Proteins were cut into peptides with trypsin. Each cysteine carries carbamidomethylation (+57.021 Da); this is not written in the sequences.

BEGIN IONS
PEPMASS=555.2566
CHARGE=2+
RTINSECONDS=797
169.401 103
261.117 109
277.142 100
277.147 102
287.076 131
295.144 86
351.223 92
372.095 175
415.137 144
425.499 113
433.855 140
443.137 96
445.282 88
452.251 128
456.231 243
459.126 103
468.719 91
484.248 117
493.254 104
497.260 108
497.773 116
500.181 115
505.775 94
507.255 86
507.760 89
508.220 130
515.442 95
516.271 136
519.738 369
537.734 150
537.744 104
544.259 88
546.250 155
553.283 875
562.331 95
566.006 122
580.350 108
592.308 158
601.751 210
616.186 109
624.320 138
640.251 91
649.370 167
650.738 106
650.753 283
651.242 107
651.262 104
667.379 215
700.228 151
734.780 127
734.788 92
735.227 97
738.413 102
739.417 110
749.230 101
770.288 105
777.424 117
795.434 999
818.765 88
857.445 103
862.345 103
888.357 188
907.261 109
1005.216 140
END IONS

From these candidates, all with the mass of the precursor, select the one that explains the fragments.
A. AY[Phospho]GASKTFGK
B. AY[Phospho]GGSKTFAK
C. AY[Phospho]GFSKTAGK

A, peptide AY[Phospho]GASKTFGK. Number of matched b and y ions: 8 for A, 4 for B and 4 for C.

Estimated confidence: 0.99
Matched peaks: a2 (287.076), b3 (372.095), a4 (415.137), b4 (443.137), y4 (452.251), int. Y[Phospho]GAS (459.126), y9++ (519.738), parent-H2O++ (546.250), y5-H2O (562.331), y5 (580.350), b6-H2O (640.251), y6-H2O (649.370), y6 (667.379), y7 (738.413), y8-H2O (777.424), y8 (795.434), b8-H2O (888.357)